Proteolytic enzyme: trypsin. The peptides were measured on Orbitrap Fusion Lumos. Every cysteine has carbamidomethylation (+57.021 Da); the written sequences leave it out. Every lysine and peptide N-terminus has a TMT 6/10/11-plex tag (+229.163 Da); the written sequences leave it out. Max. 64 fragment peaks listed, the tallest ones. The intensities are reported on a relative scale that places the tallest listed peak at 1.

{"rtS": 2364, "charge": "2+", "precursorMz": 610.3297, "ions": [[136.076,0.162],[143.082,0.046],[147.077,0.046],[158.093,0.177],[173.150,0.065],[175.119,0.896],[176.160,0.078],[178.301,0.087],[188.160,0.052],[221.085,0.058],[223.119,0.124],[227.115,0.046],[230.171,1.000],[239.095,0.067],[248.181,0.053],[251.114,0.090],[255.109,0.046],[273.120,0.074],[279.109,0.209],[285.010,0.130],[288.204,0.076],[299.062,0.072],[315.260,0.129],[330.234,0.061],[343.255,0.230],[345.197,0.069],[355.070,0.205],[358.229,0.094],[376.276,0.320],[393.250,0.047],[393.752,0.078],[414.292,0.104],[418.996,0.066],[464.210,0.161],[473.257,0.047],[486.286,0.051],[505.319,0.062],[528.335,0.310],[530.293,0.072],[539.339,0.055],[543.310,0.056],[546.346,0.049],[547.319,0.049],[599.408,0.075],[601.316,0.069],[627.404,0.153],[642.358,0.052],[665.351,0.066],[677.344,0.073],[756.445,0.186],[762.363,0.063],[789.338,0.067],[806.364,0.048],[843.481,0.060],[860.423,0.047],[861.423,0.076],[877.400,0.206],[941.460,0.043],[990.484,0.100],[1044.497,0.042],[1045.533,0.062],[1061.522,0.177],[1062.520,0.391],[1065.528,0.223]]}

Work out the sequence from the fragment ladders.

The 2+ precursor ion, m/z 610.3297, has neutral mass 1218.645 Da.

From the C-terminus, the y series, with water plus one proton (19.018) as its origin:
y1 175.119: +156.101 = R
y(n) 464.210: +289.091 = tentatively C(+57.02) + E, order unknown
y(n) 806.364: +342.154 = an unassigned stretch
y(n) 877.400: +71.036 = A
Going from the last y ion to the whole peptide (MH+): 342.25 = L/I with the terminal +229.16

From a start of one proton (1.007), the b ions read from the N-terminal end:
b1 343.255: +342.248 = L/I with the terminal +229.16
b2 414.292: +71.037 = A
b3 528.335: +114.043 = N
b4 627.404: +99.069 = V
b5 756.445: +129.041 = E
b6 843.481: +87.036 = S
b8 1045.533: +202.052 = tentatively D + S, order unknown
Between the last b ion and the whole peptide (MH+ - H2O): 156.11 = R

The steps fix LANVES[202.052]R, where a mass stands for residues that they leave open. Each L may be isoleucine.

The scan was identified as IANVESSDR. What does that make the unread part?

SD accounts for the 202.052 gap (calc. 202.059).
The whole peptide comes to 1218.641 Da, against 1218.645 measured.

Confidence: 99%
Fragment matches:
230.171,intact tag
175.119,y1
528.335,b3
343.255,b1
877.400,y8
756.445,b5
158.093,y1-17
464.210,y4
627.404,b4
315.260,a1
414.292,b2
599.408,a4
273.120,y2-17
789.338,y7-17
1045.533,b8
843.481,b6
806.364,y7